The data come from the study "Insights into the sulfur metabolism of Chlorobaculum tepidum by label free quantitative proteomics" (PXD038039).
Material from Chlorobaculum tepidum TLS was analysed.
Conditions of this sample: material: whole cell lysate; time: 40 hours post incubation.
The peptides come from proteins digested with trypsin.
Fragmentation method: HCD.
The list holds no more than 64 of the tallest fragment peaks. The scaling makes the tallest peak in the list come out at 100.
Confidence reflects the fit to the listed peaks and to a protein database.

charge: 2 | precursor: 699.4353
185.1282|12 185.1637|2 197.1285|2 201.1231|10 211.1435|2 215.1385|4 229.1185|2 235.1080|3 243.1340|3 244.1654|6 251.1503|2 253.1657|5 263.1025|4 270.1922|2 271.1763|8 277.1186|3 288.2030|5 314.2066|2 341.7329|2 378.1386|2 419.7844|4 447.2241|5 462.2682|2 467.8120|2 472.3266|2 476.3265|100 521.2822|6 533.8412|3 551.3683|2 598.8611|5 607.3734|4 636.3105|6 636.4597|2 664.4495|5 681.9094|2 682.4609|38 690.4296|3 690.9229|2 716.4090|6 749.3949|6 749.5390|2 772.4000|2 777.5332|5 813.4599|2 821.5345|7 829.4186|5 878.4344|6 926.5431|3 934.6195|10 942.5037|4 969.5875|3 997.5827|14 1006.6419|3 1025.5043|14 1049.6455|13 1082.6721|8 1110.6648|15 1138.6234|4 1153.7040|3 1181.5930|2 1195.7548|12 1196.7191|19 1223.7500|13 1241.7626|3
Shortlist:
1. AIFDLRPLAIIR: firm, 99%
PTMs: none; Molecular formula: C66H112N18O15; Calculated monoisotopic mass: 1396.8555 Da; Bond coverage: 10 of 11; Protein: S-adenosylmethionine synthase (metK, Q8KEG7)
Matched peaks:
* 185.1282 = b(2)
* 201.1231 = internal DL-CO
* 211.1435 = internal PL
* 229.1185 = internal DL
* 235.1080 = internal FD-CO
* 263.1025 = internal FD
* 270.1922 = y(2)-H2O
* 271.1763 = y(2)-NH3
* 288.2030 = y(2)
* 341.7329 = y(6)^2
* 419.7844 = y(7)^2
* 447.2241 = b(4)
* 467.8120 = y(8)-NH3^2
* 472.3266 = y(4)
* 476.3265 = y(8)^2
* 533.8412 = y(9)^2
* 598.8611 = y(10)-NH3^2
* 607.3734 = y(10)^2
* 682.4609 = y(6)
* 690.4296 = precursor-H2O^2
* 690.9229 = precursor-NH3^2
* 716.4090 = b(6)
* 813.4599 = b(7)
* 821.5345 = y(7)-NH3
* 926.5431 = b(8)
* 934.6195 = y(8)-NH3
* 969.5875 = a(9)
* 997.5827 = b(9)
* 1049.6455 = y(9)-NH3
* 1082.6721 = a(10)
* 1110.6648 = b(10)
* 1195.7548 = a(11)
* 1196.7191 = y(10)-NH3
* 1223.7500 = b(11)